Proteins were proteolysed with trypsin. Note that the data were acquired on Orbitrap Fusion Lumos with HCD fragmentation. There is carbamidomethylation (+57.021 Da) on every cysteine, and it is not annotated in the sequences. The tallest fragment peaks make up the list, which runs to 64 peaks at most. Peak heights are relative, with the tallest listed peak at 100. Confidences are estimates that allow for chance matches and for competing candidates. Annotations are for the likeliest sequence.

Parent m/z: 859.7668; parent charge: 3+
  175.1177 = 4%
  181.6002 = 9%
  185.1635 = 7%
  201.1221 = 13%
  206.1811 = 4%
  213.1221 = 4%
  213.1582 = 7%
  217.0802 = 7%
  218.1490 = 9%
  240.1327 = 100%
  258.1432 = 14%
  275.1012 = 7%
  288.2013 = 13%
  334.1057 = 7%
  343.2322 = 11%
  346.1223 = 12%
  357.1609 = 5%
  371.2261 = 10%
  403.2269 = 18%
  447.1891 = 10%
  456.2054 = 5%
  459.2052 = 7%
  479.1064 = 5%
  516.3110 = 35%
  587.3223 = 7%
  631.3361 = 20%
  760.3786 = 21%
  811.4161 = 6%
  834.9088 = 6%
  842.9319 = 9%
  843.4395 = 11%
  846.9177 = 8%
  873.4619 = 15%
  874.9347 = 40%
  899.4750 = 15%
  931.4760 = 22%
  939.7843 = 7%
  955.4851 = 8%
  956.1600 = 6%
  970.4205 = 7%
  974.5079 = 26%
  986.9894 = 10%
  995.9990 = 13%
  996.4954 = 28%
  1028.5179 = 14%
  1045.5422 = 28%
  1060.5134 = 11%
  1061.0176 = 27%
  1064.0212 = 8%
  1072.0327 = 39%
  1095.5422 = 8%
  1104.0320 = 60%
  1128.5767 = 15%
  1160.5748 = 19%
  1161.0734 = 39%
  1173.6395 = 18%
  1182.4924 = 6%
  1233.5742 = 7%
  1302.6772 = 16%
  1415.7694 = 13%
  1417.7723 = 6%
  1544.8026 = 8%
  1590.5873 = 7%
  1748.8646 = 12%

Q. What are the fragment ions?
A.
y2 218.1490
y4 403.2269
y5 516.3110
y6 631.3361
y7 760.3786
y8 873.4619
y9 974.5079
y10 1045.5422
y11 1173.6395
y11++ 587.3223
y12 1302.6772
y13 1415.7694
y14 1544.8026
y16 1748.8646
y16++ 874.9347
y17++ 931.4760
y18++ 995.9990
y19++ 1060.5134
y20++ 1104.0320
y21++ 1160.5748
b3 258.1432
b4 371.2261
y2-NH3 201.1221
y10-NH3 1028.5179
y16-CH4SO++ 842.9319
y17-CH4SO++ 899.4750
y18-H2O++ 986.9894
y20-CH4SO++ 1072.0327
y21-CH4SO++ 1128.5767
b3-H2O 240.1327
b8-H2O 811.4161
a4 343.2322
VI-CO internal 185.1635
VI internal 213.1582
SE internal 217.0802
GM[Oxidation]E internal 334.1057
SEE internal 346.1223
EIGM[Oxidation] internal 447.1891
ISEE internal 459.2052
y16-CH4SO++ iso1 843.4395
y18++ iso1 996.4954
y21++ iso1 1161.0734

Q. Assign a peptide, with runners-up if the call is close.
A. GTVISEEIGM[Oxidation]ELEKATLEDLGQAK - confident

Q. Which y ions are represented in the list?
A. y2, y4, y5, y6, y7, y8, y9, y10, y11, y12, y13, y14, y16, y17, y18, y19, y20 and y21.